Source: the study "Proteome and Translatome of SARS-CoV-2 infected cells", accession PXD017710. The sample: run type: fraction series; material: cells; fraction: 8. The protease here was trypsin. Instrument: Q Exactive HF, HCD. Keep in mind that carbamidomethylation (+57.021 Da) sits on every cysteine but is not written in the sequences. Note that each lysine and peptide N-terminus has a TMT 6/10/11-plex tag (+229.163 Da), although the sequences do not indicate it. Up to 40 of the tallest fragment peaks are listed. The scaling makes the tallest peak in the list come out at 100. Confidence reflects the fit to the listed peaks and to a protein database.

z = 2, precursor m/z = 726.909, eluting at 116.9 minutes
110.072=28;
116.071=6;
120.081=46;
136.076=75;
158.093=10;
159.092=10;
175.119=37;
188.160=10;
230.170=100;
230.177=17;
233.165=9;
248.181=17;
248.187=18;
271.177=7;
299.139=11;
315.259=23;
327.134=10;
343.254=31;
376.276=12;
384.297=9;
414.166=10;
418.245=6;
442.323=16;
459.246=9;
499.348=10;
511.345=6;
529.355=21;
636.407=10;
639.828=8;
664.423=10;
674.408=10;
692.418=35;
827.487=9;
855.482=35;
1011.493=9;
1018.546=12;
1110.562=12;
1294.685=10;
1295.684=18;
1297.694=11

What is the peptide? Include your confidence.
LVSYYYFLR, 99%

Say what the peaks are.
m/z 175.119: y1
m/z 1011.493: y7
m/z 1110.562: y8
m/z 343.254: b1
m/z 442.323: b2
m/z 529.355: b3
m/z 692.418: b4
m/z 855.482: b5
m/z 1018.546: b6
m/z 158.093: y1-NH3
m/z 271.177: y2-NH3
m/z 418.245: y3-NH3
m/z 511.345: b3-H2O
m/z 674.408: b4-H2O
m/z 315.259: a1
m/z 664.423: a4
m/z 827.487: a5
m/z 299.139: int. YY-CO
m/z 327.134: int. YY
m/z 414.166: int. SYY
m/z 120.081: imm. F
m/z 136.076: imm. Y
m/z 230.170: cleaved tag

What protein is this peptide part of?
Heparan sulfate 2-O-sulfotransferase 1 (HS2ST1, Q7LGA3), residues 170 to 178.

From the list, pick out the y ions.
y1, y7 and y8.